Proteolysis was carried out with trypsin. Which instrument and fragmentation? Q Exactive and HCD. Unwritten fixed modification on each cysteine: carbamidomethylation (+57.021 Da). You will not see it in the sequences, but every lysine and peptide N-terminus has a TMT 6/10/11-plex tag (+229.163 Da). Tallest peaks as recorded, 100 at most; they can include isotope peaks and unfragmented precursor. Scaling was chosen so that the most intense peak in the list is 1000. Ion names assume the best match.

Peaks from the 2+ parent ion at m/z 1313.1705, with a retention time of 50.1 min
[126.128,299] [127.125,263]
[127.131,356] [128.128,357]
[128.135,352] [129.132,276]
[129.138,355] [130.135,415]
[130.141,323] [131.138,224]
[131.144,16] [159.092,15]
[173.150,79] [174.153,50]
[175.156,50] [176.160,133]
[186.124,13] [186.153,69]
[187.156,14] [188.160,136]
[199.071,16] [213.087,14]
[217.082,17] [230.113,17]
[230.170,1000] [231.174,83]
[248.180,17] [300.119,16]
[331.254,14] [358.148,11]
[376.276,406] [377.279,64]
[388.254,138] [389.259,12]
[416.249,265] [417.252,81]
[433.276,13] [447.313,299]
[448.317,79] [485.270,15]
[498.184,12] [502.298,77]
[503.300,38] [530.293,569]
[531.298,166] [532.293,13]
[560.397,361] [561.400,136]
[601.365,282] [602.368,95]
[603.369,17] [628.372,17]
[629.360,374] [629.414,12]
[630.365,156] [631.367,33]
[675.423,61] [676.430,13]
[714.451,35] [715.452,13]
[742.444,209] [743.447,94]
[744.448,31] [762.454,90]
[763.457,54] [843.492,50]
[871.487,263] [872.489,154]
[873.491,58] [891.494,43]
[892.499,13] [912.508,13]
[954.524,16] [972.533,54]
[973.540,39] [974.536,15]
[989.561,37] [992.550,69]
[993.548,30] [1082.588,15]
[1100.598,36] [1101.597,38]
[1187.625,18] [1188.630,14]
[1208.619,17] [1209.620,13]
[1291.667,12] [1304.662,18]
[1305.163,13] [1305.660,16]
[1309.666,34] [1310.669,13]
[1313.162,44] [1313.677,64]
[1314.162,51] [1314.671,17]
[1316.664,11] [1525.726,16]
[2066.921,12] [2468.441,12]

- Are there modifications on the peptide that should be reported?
  No, none to report.

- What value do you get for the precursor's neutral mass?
  2624.326 Da [(m/z − 1.00728) × 2].

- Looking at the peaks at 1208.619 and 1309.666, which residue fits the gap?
  Observed 101.047, residue mass 101.048, matched to threonine (T).

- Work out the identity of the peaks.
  [(376.276, "y1"), (447.313, "y2"), (560.397, "y3"), (675.423, "y4"), (762.454, "y5"), (891.494, "y6"), (992.550, "y7"), (1208.619, "y9"), (1309.666, "y10"), (416.249, "b1"), (530.293, "b2"), (629.360, "b3"), (742.444, "b4"), (871.487, "b5"), (972.533, "b6"), (1100.598, "b7"), (1187.625, "b8"), (1316.664, "b9"), (1291.667, "y10-H2O"), (954.524, "b6-H2O"), (1082.588, "b7-H2O"), (388.254, "a1"), (502.298, "a2"), (601.365, "a3"), (714.451, "a4"), (843.492, "a5"), (1304.662, "precursor-NH3²⁺"), (1313.162, "precursor²⁺"), (199.071, "int(SE-H2O)"), (217.082, "int(SE)"), (230.113, "int(TQ)"), (159.092, "W immonium"), (230.170, "cleaved tag"), (126.128, "reporter"), (127.125, "reporter"), (127.131, "reporter"), (128.128, "reporter"), (128.135, "reporter"), (129.132, "reporter"), (129.138, "reporter"), (130.135, "reporter"), (130.141, "reporter"), (131.138, "reporter"), (131.144, "reporter"), (231.174, "cleaved tag iso1"), (377.279, "y1 iso1"), (389.259, "a1 iso1"), (417.252, "b1 iso1"), (448.317, "y2 iso1"), (503.300, "a2 iso1"), (531.298, "b2 iso1"), (561.400, "y3 iso1"), (602.368, "a3 iso1"), (603.369, "a3 iso2"), (630.365, "b3 iso1"), (631.367, "b3 iso2"), (676.430, "y4 iso1"), (715.452, "a4 iso1"), (743.447, "b4 iso1"), (744.448, "b4 iso2"), (763.457, "y5 iso1"), (872.489, "b5 iso1"), (873.491, "b5 iso2"), (892.499, "y6 iso1"), (973.540, "b6 iso1"), (974.536, "b6 iso2"), (993.548, "y7 iso1"), (1101.597, "b7 iso1"), (1188.630, "b8 iso1"), (1209.620, "y9 iso1"), (1305.163, "precursor-NH3²⁺ iso1"), (1305.660, "precursor-NH3²⁺ iso2"), (1310.669, "y10 iso1")]

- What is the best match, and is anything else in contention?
  WNVLETQSETSETESDIAK - almost certain, 99%

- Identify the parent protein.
  Protein phosphatase 1 regulatory subunit 3A (Ppp1r3a, Q99MR9), residues 632 to 650.

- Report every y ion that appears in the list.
  y1, y2, y3, y4, y5, y6, y7, y9 and y10.